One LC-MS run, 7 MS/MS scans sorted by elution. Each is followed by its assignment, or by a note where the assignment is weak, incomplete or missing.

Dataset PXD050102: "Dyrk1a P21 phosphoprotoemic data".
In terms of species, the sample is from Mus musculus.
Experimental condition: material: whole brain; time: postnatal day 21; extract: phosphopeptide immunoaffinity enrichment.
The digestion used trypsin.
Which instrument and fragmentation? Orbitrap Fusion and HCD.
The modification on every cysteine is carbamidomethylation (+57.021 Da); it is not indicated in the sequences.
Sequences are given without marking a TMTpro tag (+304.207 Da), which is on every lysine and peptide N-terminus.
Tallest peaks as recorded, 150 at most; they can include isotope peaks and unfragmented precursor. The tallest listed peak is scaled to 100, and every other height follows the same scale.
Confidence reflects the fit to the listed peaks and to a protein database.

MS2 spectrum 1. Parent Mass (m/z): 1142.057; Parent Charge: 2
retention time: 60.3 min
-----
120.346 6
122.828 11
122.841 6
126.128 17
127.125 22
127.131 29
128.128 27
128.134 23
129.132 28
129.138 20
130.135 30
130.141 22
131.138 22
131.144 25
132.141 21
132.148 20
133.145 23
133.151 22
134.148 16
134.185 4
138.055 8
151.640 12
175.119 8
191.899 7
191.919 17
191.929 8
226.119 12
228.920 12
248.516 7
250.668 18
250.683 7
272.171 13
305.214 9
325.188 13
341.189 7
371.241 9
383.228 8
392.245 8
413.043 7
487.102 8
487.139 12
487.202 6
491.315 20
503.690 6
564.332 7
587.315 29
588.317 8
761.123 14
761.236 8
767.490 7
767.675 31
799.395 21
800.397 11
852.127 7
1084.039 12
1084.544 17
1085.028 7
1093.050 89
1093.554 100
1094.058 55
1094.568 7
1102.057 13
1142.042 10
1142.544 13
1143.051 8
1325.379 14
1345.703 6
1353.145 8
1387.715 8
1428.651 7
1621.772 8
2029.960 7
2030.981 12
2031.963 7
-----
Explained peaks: 175.119 is y1, 272.171 is y2, 371.241 is y3, 587.315 is y5, 799.395 is y7, 392.245 is b1, 564.332 is b3, 1621.772 is y15-98, 1093.050 is prec-98(2+), 1142.042 is prec(2+), 305.214 is intact tag, 126.128 is reporter, 127.125 is reporter, 127.131 is reporter, 128.128 is reporter, 128.134 is reporter, 129.132 is reporter, 129.138 is reporter, 130.135 is reporter, 130.141 is reporter, 131.138 is reporter, 131.144 is reporter, 132.141 is reporter, 132.148 is reporter, 133.145 is reporter, 133.151 is reporter, 134.148 is reporter, 588.317 is y5 13C, 800.397 is y7 13C, 1093.554 is prec-98(2+) 13C, 1094.058 is prec-98(2+) 13C2, 1094.568 is prec-98(2+) 13C3, 1142.544 is prec(2+) 13C, 1143.051 is prec(2+) 13C2
Likeliest peptide: SATSHSISELS(ph)PDSEVPR
Match confidence: tentative, 55%
Other possibilities: SATSHS(ph)ISELSPDSEVPR (speculative, 15%); SATSHSIS(ph)ELSPDSEVPR (speculative, 15%); SATS(ph)HSISELSPDSEVPR (speculative, 5%)
Positional isomers that this scan does not fully resolve.
Species: Mus musculus

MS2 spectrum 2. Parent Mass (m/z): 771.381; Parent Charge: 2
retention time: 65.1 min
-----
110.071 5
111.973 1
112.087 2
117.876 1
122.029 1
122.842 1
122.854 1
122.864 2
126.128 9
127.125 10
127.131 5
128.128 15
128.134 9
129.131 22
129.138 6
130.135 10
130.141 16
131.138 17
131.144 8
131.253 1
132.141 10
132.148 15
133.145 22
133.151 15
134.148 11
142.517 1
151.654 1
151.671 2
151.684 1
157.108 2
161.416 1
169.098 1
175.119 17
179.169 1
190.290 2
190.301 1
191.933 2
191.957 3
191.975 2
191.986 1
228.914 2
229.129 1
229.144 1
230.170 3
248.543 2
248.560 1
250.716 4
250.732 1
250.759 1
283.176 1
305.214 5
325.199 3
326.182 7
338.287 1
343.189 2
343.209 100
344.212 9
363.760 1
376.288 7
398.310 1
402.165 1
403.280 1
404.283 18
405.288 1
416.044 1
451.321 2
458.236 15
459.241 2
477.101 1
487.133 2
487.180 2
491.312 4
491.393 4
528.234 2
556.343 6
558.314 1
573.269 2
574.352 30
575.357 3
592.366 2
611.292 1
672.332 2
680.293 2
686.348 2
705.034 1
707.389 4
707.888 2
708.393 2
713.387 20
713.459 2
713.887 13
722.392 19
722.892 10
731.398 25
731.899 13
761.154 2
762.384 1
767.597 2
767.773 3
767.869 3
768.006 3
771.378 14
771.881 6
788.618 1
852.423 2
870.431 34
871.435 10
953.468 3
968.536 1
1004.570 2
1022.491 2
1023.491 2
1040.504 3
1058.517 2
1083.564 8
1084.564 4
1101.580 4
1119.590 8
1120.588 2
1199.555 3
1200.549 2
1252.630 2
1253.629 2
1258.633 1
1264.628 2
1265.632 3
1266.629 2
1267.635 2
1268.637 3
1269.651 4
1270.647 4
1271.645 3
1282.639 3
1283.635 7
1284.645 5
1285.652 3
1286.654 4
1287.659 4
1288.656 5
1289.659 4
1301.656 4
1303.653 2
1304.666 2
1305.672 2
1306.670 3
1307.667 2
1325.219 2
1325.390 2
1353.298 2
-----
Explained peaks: 175.119 is y1, 343.209 is y3, 458.236 is y4, 686.348 is y6, 870.431 is y8, 404.283 is b1, 491.312 is b2, 672.332 is b3, 1199.555 is b8, 157.108 is y1-18, 229.129 is y2-17, 325.199 is y3-18, 326.182 is y3-17, 852.423 is y8-18, 953.468 is y9-98, 1040.504 is y10-98, 574.352 is b3-98, 1101.580 is b8-98, 376.288 is a1, 722.392 is prec-98(2+), 771.378 is prec(2+), 169.098 is PA internal, 528.234 is PSLDD internal, 112.087 is immonium R-17, 305.214 is intact tag, 126.128 is reporter, 127.125 is reporter, 127.131 is reporter, 128.128 is reporter, 128.134 is reporter, 129.131 is reporter, 129.138 is reporter, 130.135 is reporter, 130.141 is reporter, 131.138 is reporter, 131.144 is reporter, 132.141 is reporter, 132.148 is reporter, 133.145 is reporter, 133.151 is reporter, 134.148 is reporter, 344.212 is y3 13C, 405.288 is b1 13C, 459.241 is y4 13C, 575.357 is b3-98 13C, 722.892 is prec-98(2+) 13C, 771.881 is prec(2+) 13C, 871.435 is y8 13C, 1200.549 is b8 13C
Likeliest peptide: VST(ph)PSLDDPAR
Match confidence: firm, 98%
Other possibilities: n/a
Chemical formula: C56[13C]7H106N15[15N]2O25P
Species: Mus musculus

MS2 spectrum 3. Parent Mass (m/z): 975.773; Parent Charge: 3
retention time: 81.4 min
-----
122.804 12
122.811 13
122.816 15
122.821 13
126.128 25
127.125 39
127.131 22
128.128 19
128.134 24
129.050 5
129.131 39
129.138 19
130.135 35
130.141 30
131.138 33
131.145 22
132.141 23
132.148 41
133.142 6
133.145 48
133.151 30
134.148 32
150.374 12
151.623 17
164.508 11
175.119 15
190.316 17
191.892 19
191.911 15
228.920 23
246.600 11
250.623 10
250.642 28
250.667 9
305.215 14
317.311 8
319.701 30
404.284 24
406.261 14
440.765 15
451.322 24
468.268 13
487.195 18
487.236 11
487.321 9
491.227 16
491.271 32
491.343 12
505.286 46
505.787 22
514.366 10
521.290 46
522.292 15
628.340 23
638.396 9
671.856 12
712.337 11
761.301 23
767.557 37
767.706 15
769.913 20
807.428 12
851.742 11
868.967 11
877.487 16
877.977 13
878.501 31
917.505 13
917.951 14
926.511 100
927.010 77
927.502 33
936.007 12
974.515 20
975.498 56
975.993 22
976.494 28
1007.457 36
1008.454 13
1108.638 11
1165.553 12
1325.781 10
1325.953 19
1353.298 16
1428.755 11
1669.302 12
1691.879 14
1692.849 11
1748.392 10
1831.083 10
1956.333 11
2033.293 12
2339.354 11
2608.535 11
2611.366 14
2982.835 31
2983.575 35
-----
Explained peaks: 175.119 is y1, 468.268 is y4, 712.337 is y6, 404.284 is b1, 638.396 is b3, 319.701 is b3(2+), 440.765 is b5(2+), 505.286 is b6(2+), 1108.638 is b7, 628.340 is b8(2+), 671.856 is b9(2+), 769.913 is b11(2+), 1007.457 is y9-98, 305.215 is intact tag, 126.128 is reporter, 127.125 is reporter, 127.131 is reporter, 128.128 is reporter, 128.134 is reporter, 129.131 is reporter, 129.138 is reporter, 130.135 is reporter, 130.141 is reporter, 131.138 is reporter, 131.145 is reporter, 132.141 is reporter, 132.148 is reporter, 133.142 is reporter, 133.145 is reporter, 133.151 is reporter, 134.148 is reporter, 505.787 is b6(2+) 13C, 1008.454 is y9-98 13C
Likeliest peptide: VPHLEEVM(ox)SPVTT(ph)PT(ph)DEDVGHR
Match confidence: good, 90%
Other possibilities: VPHLEEVM(ox)SPVT(ph)TPT(ph)DEDVGHR (speculative, 5%)
Positional isomers that this scan does not fully resolve.
Chemical formula: C112[13C]7H192N30[15N]2O47P2S
Species: Mus musculus

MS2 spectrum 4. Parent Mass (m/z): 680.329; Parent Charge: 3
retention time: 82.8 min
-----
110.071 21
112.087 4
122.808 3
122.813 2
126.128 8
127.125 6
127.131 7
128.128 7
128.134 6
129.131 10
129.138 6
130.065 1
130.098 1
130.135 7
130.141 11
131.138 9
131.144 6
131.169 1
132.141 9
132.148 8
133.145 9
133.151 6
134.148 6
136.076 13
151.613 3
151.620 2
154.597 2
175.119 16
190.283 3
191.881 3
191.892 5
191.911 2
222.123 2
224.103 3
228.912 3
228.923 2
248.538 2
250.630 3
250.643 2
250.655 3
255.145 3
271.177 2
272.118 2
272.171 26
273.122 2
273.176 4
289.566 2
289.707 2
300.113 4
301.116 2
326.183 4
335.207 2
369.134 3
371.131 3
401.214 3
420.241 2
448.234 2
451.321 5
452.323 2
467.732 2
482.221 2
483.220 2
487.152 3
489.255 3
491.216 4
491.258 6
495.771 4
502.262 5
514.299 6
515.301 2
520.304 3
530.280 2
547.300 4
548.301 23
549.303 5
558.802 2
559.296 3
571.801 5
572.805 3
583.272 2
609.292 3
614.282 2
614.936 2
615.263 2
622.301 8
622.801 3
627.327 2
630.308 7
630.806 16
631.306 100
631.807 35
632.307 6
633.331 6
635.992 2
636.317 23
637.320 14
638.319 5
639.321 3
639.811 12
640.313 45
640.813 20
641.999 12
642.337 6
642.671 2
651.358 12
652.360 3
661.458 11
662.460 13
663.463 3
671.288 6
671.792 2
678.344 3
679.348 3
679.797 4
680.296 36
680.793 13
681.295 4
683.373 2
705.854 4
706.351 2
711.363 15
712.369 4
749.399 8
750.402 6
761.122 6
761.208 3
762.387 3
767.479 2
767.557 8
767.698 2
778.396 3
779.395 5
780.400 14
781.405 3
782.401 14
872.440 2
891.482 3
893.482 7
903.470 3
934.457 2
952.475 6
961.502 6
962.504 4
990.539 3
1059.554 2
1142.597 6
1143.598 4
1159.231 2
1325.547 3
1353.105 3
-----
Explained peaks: 175.119 is y1, 272.171 is y2, 401.214 is y3, 514.299 is y4, 651.358 is y5, 326.183 is y5(2+), 420.241 is b1, 548.301 is b3, 711.363 is b4, 782.401 is b5, 255.145 is y2-17, 762.387 is y6-17, 952.475 is b7-98, 520.304 is a3, 683.373 is a4, 110.071 is immonium H, 112.087 is immonium R-17, 136.076 is immonium Y, 126.128 is reporter, 127.125 is reporter, 127.131 is reporter, 128.128 is reporter, 128.134 is reporter, 129.131 is reporter, 129.138 is reporter, 130.135 is reporter, 130.141 is reporter, 131.138 is reporter, 131.144 is reporter, 132.141 is reporter, 132.148 is reporter, 133.145 is reporter, 133.151 is reporter, 134.148 is reporter, 273.176 is y2 13C, 515.301 is y4 13C, 549.303 is b3 13C, 652.360 is y5 13C, 712.369 is b4 13C
Likeliest peptide: DGAYATS(ph)PLQHLEPR
Match confidence: fair, 70%
Other possibilities: DGAYAT(ph)SPLQHLEPR (speculative, 20%)
Positional isomers that this scan does not fully resolve.
Species: Mus musculus

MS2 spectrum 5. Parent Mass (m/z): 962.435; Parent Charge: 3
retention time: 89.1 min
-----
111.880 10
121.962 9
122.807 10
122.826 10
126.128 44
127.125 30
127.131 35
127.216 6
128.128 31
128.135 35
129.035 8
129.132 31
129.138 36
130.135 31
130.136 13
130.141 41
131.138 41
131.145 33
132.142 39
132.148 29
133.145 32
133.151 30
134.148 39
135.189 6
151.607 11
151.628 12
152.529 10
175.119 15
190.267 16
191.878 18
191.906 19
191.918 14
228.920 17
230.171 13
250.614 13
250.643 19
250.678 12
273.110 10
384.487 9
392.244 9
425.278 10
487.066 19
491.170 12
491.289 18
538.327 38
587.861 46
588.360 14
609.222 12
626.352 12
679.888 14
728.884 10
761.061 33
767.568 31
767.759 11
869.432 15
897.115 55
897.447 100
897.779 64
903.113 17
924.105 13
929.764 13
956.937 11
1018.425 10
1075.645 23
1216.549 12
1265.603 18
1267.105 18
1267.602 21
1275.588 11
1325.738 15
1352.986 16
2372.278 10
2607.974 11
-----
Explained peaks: 175.119 is y1, 425.278 is y4(2+), 1075.645 is y6, 538.327 is y6(2+), 587.861 is y7(2+), 392.244 is b1, 626.352 is b3, 869.432 is b5, 679.888 is y9-98(2+), 1216.549 is b8-98, 126.128 is reporter, 127.125 is reporter, 127.131 is reporter, 128.128 is reporter, 128.135 is reporter, 129.132 is reporter, 129.138 is reporter, 130.135 is reporter, 130.136 is reporter, 130.141 is reporter, 131.138 is reporter, 131.145 is reporter, 132.142 is reporter, 132.148 is reporter, 133.145 is reporter, 133.151 is reporter, 134.148 is reporter, 588.360 is y7(2+) 13C
Likeliest peptide: SAYQDYDS(ph)DS(ph)DVPEELKR
Match confidence: good, 90%
Other possibilities: SAYQDY(ph)DSDS(ph)DVPEELKR (speculative, 5%)
Positional isomers that this scan does not fully resolve.
Chemical formula: C105[13C]14H185N25[15N]4O49P2
Species: Mus musculus

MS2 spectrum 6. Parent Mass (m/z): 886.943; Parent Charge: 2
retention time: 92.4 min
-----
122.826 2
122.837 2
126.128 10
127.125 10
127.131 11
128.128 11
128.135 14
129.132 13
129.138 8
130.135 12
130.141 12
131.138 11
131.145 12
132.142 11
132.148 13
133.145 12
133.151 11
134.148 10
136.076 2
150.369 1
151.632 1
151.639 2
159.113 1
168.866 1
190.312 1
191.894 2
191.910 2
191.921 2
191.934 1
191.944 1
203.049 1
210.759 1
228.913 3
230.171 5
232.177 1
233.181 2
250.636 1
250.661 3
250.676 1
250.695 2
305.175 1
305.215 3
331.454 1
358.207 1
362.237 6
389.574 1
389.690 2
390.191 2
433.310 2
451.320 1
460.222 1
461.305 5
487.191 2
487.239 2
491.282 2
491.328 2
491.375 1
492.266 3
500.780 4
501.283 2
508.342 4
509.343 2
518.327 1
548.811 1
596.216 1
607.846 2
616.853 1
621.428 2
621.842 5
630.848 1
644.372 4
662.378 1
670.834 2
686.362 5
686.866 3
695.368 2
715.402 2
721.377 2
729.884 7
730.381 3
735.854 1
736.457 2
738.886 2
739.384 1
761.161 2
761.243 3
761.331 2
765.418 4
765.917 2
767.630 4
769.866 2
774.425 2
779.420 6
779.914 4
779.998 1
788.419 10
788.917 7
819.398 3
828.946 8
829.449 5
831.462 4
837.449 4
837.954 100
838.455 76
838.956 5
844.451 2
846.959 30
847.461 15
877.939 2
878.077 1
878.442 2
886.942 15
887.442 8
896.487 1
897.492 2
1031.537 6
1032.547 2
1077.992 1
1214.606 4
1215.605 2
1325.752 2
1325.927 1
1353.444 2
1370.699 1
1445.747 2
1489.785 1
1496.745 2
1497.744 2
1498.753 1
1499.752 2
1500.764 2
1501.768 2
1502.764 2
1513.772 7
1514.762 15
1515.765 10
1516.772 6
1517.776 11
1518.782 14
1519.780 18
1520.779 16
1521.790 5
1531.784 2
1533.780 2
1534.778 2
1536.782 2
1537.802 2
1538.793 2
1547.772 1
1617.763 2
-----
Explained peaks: 831.462 is y7, 1031.537 is y9, 362.237 is b1, 461.305 is b2, 518.327 is b3, 670.834 is b10(2+), 1214.606 is y12-98, 644.372 is b5-98, 715.402 is b6-98, 844.451 is b7-98, 500.780 is b8-98(2+), 621.842 is b10-98(2+), 686.362 is b11-98(2+), 729.884 is b12-98(2+), 769.866 is b12-18(2+), 779.420 is b13-98(2+), 819.398 is b13-18(2+), 433.310 is a2, 837.954 is prec-98(2+), 877.939 is prec-18(2+), 886.942 is prec(2+), 305.215 is intact tag, 126.128 is reporter, 127.125 is reporter, 127.131 is reporter, 128.128 is reporter, 128.135 is reporter, 129.132 is reporter, 129.138 is reporter, 130.135 is reporter, 130.141 is reporter, 131.138 is reporter, 131.145 is reporter, 132.142 is reporter, 132.148 is reporter, 133.145 is reporter, 133.151 is reporter, 134.148 is reporter, 501.283 is b8-98(2+) 13C, 686.866 is b11-98(2+) 13C, 730.381 is b12-98(2+) 13C, 838.455 is prec-98(2+) 13C, 838.956 is prec-98(2+) 13C2, 878.442 is prec-18(2+) 13C, 887.442 is prec(2+) 13C, 1032.547 is y9 13C, 1215.605 is y12-98 13C
Likeliest peptide: GVGGS(ph)AERLEESVV
Match confidence: firm, 99%
Other possibilities: n/a
Chemical formula: C65[13C]7H123N18[15N]2O29P
Species: Mus musculus

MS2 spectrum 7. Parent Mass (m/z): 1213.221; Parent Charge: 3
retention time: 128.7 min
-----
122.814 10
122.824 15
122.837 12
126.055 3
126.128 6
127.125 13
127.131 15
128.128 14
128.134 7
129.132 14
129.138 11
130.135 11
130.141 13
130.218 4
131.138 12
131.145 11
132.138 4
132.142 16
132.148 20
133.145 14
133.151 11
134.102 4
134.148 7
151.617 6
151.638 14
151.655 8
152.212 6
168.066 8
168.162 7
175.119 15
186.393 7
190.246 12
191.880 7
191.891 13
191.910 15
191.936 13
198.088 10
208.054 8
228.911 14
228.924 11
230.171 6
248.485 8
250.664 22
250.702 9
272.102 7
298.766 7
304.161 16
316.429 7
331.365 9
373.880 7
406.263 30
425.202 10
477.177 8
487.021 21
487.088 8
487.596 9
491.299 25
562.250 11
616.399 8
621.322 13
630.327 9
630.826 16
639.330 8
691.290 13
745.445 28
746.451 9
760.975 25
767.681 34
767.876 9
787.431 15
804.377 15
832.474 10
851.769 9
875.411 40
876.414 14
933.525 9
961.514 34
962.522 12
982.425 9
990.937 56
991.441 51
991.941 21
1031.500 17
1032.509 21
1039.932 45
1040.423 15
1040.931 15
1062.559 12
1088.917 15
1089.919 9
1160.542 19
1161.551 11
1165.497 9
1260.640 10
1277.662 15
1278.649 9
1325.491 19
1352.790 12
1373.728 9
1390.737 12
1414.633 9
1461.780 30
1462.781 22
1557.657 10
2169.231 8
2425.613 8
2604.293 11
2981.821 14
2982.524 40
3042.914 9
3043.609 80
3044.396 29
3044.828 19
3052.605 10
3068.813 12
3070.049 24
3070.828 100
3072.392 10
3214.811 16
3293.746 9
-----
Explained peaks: 175.119 is y1, 304.161 is y2, 562.250 is y4, 691.290 is y5, 804.377 is y6, 875.411 is y7, 1031.500 is y9, 1160.542 is y10, 1088.917 is y18(2+), 406.263 is b1, 616.399 is b3, 745.445 is b4, 832.474 is b5, 961.514 is b6, 1062.559 is b7, 1277.662 is b9, 1390.737 is b10, 1461.780 is b11, 1039.932 is y18-98(2+), 1260.640 is b9-17, 1373.728 is b10-17, 933.525 is a6, 425.202 is PPTE internal, 126.128 is reporter, 127.125 is reporter, 127.131 is reporter, 128.128 is reporter, 128.134 is reporter, 129.132 is reporter, 129.138 is reporter, 130.135 is reporter, 130.141 is reporter, 131.138 is reporter, 131.145 is reporter, 132.138 is reporter, 132.142 is reporter, 132.148 is reporter, 133.145 is reporter, 133.151 is reporter, 134.148 is reporter, 746.451 is b4 13C, 876.414 is y7 13C, 962.522 is b6 13C, 1032.509 is y9 13C, 1161.551 is y10 13C, 1462.781 is b11 13C
Likeliest peptide: TPLESETQSIAPPTES(ph)S(ph)EEEGVALEEEER
Match confidence: tentative, 50%
Other possibilities: TPLESETQSIAPPT(ph)ES(ph)SEEEGVALEEEER (speculative, 20%); TPLESETQSIAPPT(ph)ESS(ph)EEEGVALEEEER (speculative, 20%)
Positional isomers that this scan does not fully resolve.
Species: Mus musculus